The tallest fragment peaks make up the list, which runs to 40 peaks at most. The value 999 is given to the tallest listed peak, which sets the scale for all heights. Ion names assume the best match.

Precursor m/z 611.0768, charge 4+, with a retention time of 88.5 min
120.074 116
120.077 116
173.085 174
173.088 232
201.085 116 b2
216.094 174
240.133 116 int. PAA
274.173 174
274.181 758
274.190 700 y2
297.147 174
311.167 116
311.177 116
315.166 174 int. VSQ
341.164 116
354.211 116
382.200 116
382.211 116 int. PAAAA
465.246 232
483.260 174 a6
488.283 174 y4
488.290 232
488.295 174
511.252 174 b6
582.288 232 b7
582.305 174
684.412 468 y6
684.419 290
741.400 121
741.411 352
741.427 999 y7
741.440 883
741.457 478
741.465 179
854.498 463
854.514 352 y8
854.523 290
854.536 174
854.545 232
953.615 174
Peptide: AEPAAAATTDAGFVSQVIGPVVDVR
Certainty: very likely
Competing matches: n/a
Mods: none | Monoisotopic mass: 2440.2598 Da | Precursor error: +7.5 ppm | Explained intensity: 35% | Bonds covered: 8 of 24 | Precursor neutral mass: 2440.278 Da | Residues the ladder does not order: A1-E2, P3-A6, T8-V17, P20-V21, V22-D23, V24-R25

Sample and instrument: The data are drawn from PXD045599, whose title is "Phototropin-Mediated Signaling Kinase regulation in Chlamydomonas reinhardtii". Material from Chlamydomonas reinhardtii was analysed. Phosphoproteomics of Chlamydomonas reinhardtii wild type and phototropin mutant cells to find kinases in the phototropin signaling pathway. Cells were dark acclimated and then exposed to blue light. Digestion: trypsin. Recorded on TripleTOF 5600.